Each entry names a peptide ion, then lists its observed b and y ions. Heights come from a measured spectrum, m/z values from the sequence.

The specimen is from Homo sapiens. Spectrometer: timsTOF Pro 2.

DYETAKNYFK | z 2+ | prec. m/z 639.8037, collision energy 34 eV
279.10 178 b2
408.14 606 b3
457.24 731 y3
509.19 820 b4
571.29 714 y4
580.22 678 b5
699.38 999 y5
770.42 981 y6
822.36 874 b7
871.47 839 y7
985.43 482 b8
1000.51 375 y8

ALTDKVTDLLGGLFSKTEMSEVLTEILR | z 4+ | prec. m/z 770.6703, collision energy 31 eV
288.20 33 y2
401.29 140 y3
422.72 80 b8^2
479.27 229 b9^2
530.33 330 y4
535.81 80 b10^2
564.32 184 b11^2
592.83 268 b12^2
628.37 33 b6
631.38 999 y5
649.37 184 b13^2
722.91 131 b14^2
729.41 143 b7
744.46 327 y6
766.42 166 b15^2
843.53 30 y7
844.44 65 b8
891.97 30 y15^2
945.51 80 b18^2
948.51 110 y16^2
957.53 83 b9
972.57 86 y8
1005.53 104 y18^2
1011.03 68 b19^2
1054.55 137 b20^2
1062.07 62 y19^2
1070.61 342 b10
1119.07 250 b21^2
1127.63 33 b11
1168.61 131 b22^2
1184.65 164 b12
1190.64 74 y10
1226.65 125 y22^2
1340.19 119 b25^2
1531.84 83 b15

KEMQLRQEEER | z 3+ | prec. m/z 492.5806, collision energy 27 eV
304.16 392 y2
393.72 765 b6^2
433.20 392 y3
480.25 215 y7^2
544.28 430 y8^2
562.25 243 y4
586.79 280 b9^2
609.80 999 y9^2
674.32 952 y10^2
690.31 252 y5
786.43 121 b6

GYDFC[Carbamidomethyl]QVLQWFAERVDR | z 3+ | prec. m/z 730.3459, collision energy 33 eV
221.09 380 b2
336.12 544 b3
373.20 347 y6^2
389.21 347 y3
483.19 75 b4
539.78 380 y8^2
545.32 75 y4
603.80 401 y9^2
643.22 306 b5
660.35 999 y10^2
709.88 394 y11^2
745.40 285 y6
771.28 292 b6
773.91 401 y12^2
853.93 517 y13^2
870.35 68 b7
927.46 326 y14^2
984.97 652 y15^2

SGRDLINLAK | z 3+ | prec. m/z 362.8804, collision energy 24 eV
218.15 601 y2
331.23 89 y3
416.19 999 b4
445.28 187 y4
529.27 747 b5
558.36 195 y5
642.36 89 b6
756.40 211 b7

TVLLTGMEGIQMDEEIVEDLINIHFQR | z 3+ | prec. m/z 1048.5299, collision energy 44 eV
314.21 999 b3
587.30 369 y4
716.40 297 b7
845.44 571 b8
1150.07 476 y19^2
1214.59 761 y20^2
1280.11 274 y21^2
1308.63 476 y22^2
1359.15 131 y23^2